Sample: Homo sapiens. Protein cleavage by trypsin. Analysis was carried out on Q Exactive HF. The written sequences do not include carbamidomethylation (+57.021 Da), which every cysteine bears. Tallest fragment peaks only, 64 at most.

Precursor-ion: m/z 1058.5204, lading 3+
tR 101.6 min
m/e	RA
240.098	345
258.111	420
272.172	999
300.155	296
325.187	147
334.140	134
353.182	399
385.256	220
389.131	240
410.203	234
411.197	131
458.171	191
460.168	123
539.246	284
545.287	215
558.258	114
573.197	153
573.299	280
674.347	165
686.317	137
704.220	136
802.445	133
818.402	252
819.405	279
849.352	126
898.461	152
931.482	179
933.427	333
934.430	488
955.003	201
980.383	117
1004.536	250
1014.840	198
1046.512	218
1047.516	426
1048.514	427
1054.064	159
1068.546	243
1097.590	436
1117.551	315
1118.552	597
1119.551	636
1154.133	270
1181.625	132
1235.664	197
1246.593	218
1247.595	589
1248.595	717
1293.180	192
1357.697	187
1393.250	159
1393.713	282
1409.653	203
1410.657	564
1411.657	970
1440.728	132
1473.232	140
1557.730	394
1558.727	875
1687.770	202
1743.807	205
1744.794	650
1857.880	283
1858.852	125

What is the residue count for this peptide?
The peptide is 27 residues long.

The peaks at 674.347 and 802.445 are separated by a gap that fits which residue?
That is a gap of 128.098, so it matches lysine (K) (residue mass 128.095).

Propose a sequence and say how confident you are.
MPCAEDYLSVVLNQLCVLHEKTPVSDR
Reliability: high
Other contenders: n/a

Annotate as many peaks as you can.
573.299 y5
674.347 y6 +T
802.445 y7 +K
931.482 y8 +E
1068.546 y9 +H
1181.625 y10 +L
1440.728 y12 +CV
898.461 y15^2 +NQL
955.003 y16^2 +L
1004.536 y17^2 +V
1054.064 y18^2 +V
1097.590 y19^2 +S
1154.133 y20^2 +L
1235.664 y21^2 +Y
1293.180 y22^2 +D
1357.697 y23^2 +E
1473.232 y25^2 +CA
1014.840 y26^3 +P
389.131 b3 +MPC
460.168 b4 +A
980.383 b8
458.171 PCAE internal
573.197 PCAED internal
Probably co-isolated: EQLGEFYEALDCLCIPR, charge 2, m/z 1056.99; its peaks: y2 272.172, y3 385.256, y4 545.287, y6 818.402, y7 933.427, y8 1046.512, y9 1117.551, y10 1246.593, y11 1409.653